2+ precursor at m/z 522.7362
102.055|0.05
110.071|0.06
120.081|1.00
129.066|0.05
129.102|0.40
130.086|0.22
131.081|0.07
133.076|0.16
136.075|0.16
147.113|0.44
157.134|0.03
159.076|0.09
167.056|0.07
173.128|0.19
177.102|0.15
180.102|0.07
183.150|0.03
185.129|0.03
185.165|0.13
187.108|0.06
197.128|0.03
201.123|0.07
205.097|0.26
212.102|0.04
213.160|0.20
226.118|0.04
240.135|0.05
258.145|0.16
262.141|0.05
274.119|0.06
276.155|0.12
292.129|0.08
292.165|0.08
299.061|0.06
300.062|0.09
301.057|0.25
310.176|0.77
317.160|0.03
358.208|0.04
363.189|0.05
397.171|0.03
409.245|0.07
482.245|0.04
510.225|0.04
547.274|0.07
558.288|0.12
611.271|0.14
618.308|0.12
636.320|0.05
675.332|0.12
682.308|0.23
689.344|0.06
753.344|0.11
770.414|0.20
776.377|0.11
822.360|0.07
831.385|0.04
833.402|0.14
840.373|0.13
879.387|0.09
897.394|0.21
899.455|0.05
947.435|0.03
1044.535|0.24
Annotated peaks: 102.06 [imm. E]; 120.08 [imm. F]; 129.10 [y1-H2O]; 130.09 [y1-NH3]; 131.08 [internal SA-CO]; 147.11 [y1]; 159.08 [internal SA]; 177.10 [a2]; 205.10 [b2]; 258.15 [y2-H2O]; 274.12 [b3-H2O]; 276.16 [y2]; 292.13 [b3]; 363.19 [y3]; 510.23 [y4]; 547.27 [y5-CH4SO]; 611.27 [y5]; 618.31 [y6-CH4SO]; 682.31 [y6]; 689.34 [y7-CH4SO]; 753.34 [y7]; 776.38 [y8-CH4SO]; 822.36 [y8-H2O]; 833.40 [y9-CH4SO]; 840.37 [y8]; 879.39 [y9-H2O]; 897.39 [y9]
Top hit: FGSAATM[+15.9949]SEK (99%)
Modified residues: oxidation on M7; Molecular formula: C43H69N11O17S; Calculated monoisotopic mass: 1043.4594 Da; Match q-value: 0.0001; Protein's organism: Danio rerio

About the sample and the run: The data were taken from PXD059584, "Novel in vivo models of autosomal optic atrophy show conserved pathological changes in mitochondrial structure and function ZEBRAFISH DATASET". The sample under study is from Danio rerio. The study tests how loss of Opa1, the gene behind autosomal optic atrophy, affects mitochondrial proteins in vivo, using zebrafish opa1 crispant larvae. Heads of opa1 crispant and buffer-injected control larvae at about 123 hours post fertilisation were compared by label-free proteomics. Enzyme used for proteolysis: trypsin. The spectra were recorded on Q Exactive. Peaks come from MaxQuant's processed lists, in which most multiply charged fragments are given as 1+.